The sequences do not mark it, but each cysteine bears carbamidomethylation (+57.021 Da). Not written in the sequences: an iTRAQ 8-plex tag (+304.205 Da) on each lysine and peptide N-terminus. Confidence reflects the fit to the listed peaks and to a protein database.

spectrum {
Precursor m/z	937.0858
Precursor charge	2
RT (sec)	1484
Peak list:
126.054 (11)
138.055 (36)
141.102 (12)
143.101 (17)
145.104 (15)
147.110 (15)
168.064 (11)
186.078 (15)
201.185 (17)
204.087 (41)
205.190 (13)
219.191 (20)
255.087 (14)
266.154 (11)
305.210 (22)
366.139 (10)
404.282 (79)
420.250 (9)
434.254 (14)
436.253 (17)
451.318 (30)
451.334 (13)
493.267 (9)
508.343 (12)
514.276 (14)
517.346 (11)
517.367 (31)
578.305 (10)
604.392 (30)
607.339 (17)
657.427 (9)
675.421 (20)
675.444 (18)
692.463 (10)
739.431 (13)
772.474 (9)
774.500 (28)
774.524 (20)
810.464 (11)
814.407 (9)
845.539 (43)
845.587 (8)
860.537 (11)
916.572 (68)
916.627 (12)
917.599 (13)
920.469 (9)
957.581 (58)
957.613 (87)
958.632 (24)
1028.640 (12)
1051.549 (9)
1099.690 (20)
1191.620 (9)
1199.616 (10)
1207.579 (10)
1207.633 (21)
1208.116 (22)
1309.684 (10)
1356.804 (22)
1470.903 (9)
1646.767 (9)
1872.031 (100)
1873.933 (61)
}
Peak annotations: 451.318: y(1) | 692.463: y(3) | 860.537: y(5) | 957.613: y(6) | 1028.640: y(7) | 1099.690: y(8) | 1356.804: y(11) | 404.282: b(1) | 517.367: b(2) | 604.392: b(3) | 675.444: b(4) | 774.500: b(5) | 845.539: b(6) | 916.572: b(7) | 657.427: b(4)-H2O | 305.210: intact tag
First choice: VISAVAAPPALQK (confidence 0.99)
PTMs: only the fixed ones
Precursor error: -4.7 ppm
Matched intensity: 38%
Neutral mass: 1872.157 Da
Residues whose order the peaks leave open: P9-A10, L11-Q12

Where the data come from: Sample from Arachis hypogaea. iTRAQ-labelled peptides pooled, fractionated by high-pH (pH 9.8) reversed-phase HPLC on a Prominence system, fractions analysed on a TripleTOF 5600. Proteins were digested with trypsin. Spectra were acquired on TripleTOF 5600.